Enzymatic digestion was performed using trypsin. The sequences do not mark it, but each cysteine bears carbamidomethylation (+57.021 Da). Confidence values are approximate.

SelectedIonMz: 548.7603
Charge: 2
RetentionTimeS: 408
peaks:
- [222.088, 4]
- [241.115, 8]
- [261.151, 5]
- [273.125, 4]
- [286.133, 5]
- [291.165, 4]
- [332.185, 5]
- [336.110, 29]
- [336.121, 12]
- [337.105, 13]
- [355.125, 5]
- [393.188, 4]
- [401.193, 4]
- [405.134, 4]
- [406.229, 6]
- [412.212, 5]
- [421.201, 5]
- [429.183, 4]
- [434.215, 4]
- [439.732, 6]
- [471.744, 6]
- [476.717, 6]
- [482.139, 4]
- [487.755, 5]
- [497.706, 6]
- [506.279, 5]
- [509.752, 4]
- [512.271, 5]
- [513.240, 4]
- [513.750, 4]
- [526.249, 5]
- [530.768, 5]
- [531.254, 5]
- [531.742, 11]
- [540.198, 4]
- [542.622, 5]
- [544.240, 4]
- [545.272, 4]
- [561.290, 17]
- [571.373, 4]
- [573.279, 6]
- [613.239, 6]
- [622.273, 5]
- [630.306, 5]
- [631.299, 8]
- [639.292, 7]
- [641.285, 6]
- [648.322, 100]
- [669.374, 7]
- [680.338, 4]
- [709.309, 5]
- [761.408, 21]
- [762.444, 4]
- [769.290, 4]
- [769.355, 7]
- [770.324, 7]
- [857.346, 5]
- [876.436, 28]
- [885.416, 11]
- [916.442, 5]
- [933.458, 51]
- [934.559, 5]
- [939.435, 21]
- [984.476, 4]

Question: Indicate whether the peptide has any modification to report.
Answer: No modifications to list.

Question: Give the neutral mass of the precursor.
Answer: Neutral mass: 1095.506 Da; formula: (m/z − 1.00728) × 2.

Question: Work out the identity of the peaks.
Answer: {"561.290": "y5", "648.322": "y6 +S", "761.408": "y7 +L", "876.436": "y8 +D", "933.458": "y9 +G", "336.121": "b3 +YGD", "630.306": "y6-H2O", "631.299": "y6-NH3", "916.442": "y9-NH3"}

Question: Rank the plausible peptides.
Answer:
1) YGDLSNQATK [confident, 99%]